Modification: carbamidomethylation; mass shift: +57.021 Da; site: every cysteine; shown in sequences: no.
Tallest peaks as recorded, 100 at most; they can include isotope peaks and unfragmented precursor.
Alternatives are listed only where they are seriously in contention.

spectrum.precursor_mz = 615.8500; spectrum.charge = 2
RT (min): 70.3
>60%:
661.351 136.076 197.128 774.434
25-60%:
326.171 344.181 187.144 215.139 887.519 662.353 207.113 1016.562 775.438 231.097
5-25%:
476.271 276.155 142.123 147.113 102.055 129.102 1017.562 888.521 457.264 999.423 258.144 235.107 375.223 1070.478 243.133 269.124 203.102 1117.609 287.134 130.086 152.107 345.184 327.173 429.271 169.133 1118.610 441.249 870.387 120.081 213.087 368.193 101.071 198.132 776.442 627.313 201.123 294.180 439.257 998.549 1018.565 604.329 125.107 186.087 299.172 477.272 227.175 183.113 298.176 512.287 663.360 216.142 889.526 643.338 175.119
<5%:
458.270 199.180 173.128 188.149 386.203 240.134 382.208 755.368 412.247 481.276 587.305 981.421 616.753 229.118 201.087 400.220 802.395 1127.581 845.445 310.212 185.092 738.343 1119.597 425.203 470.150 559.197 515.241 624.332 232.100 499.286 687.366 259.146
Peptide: LTELLGQTVEK (0.99)
Modified residues: none; Monoisotopic mass: 1229.6867 Da; Mass error: -1.0 ppm; Bonds covered: 10 of 10; Protein's organism: Chlorella vulgaris; Precursor neutral mass: 1229.685 Da
Fragment ions:
- 101.071: imm(Q)
- 102.055: imm(E)
- 129.102: y1-H2O
- 130.086: y1-NH3
- 147.113: y1
- 173.128: int TV-CO
- 183.113: int TV-H2O
- 186.087: int GQ
- 187.144: a2
- 188.149: a2 iso1
- 197.128: b2-H2O
- 198.132: b2-H2O iso1
- 199.180: int LL-CO
- 201.123: int TV
- 203.102: int TE-CO
- 213.087: int TE-H2O
- 215.139: b2
- 216.142: b2 iso1
- 227.175: int LL
- 229.118: int VE
- 231.097: int TE
- 232.100: int TE iso1
- 243.133: int EL
- 258.144: y2-H2O
- 259.146: y2-H2O iso1
- 269.124: int GQT-H2O
- 276.155: y2
- 287.134: int GQT
- 299.172: int LGQ
- 326.171: b3-H2O
- 327.173: b3-H2O iso1
- 344.181: b3
- 345.184: b3 iso1
- 375.223: y3
- 386.203: int GQTV
- 400.220: int LGQT
- 429.271: a4
- 439.257: b4-H2O
- 457.264: b4
- 458.270: b4 iso1
- 476.271: y4
- 477.272: y4 iso1
- 587.305: y5-NH3
- 604.329: y5
- 643.338: y6-H2O
- 661.351: y6
- 662.353: y6 iso1
- 663.360: y6 iso2
- 774.434: y7
- 775.438: y7 iso1
- 776.442: y7 iso2
- 887.519: y8
- 888.521: y8 iso1
- 889.526: y8 iso2
- 998.549: y9-H2O
- 1016.562: y9
- 1017.562: y9 iso1
- 1018.565: y9 iso2
- 1117.609: y10
- 1118.610: y10 iso1

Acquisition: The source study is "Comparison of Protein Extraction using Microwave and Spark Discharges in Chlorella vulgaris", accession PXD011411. Source species: Chlorella vulgaris. Sample conditions: material: whole cells; treatment: spark discharge; extract: pellet; time: directly processed. The protein sample was treated with trypsin for digestion. Instrument = Q Exactive; fragmentation = HCD.